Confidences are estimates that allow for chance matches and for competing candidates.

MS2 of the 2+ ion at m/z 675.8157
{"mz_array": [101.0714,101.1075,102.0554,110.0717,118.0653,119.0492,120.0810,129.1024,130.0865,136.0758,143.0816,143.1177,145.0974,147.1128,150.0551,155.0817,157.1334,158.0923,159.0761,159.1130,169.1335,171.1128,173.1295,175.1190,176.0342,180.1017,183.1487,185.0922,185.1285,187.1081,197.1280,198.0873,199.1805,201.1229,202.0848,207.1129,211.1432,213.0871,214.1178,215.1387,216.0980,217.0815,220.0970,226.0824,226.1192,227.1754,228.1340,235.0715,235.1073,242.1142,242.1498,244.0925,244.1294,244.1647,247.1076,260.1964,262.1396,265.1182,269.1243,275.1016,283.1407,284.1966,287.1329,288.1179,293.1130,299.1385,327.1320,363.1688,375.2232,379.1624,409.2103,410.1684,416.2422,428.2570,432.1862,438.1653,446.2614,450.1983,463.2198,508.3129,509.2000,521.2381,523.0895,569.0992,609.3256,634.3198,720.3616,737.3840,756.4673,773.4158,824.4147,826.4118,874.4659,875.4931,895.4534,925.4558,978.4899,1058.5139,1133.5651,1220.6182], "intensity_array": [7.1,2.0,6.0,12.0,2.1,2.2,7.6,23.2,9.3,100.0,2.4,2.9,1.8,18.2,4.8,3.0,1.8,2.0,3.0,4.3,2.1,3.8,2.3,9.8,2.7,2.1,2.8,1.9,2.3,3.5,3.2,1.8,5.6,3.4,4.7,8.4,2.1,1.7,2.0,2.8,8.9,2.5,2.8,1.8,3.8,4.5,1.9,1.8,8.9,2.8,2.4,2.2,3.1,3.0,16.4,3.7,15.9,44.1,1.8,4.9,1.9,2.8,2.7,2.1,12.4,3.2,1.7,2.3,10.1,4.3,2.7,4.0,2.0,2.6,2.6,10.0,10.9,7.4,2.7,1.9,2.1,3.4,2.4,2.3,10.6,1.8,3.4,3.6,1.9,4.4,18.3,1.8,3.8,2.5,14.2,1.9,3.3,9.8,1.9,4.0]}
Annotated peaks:
147.1128 → y1+ +K
262.1396 → y2+ +D
375.2232 → y3+ +L
446.2614 → y4+ +A
609.3256 → y5+ +Y
737.3840 → y6+ +Q
824.4147 → y7+ +S
895.4534 → y8+ +A
1058.5139 → y9+ +Y
293.1130 → b2+ +EY
129.1024 → y1-H2O+
130.0865 → y1-NH3+
244.1294 → y2-H2O+
720.3616 → y6-NH3+
275.1016 → b2-H2O+
438.1653 → b3-H2O+
509.2000 → b4-H2O+
102.0554 → a1+
265.1182 → a2+
157.1334 → internal AL-CO
159.0761 → internal AS
185.1285 → internal AL
198.0873 → internal SQ-H2O
207.1129 → internal YA-CO
216.0980 → internal SQ
235.1073 → internal YA
269.1243 → internal ASQ-H2O
287.1329 → internal ASQ
299.1385 → internal YY-CO
327.1320 → internal YY
363.1688 → internal QYA
379.1624 → internal SQY
450.1983 → internal YASQ
463.2198 → internal YALD
101.0714 → immonium Q
101.1075 → immonium K
136.0758 → immonium Y
Candidates, best first:
#1 EYYASQYALDK | 0.99
Chemical formula: C62H87N13O21; From protein: Glucosidase II subunit alpha (GCS2alpha, Q7KMM4); Protein positions: 497-507; Taxon: Drosophila melanogaster; Measured neutral mass: 1349.617 Da; Residues whose order the peaks leave open: E1-Y2

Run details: The analysed material came from Drosophila melanogaster. Enzyme used for proteolysis: trypsin. Fragmentation: HCD; instrument: Q Exactive.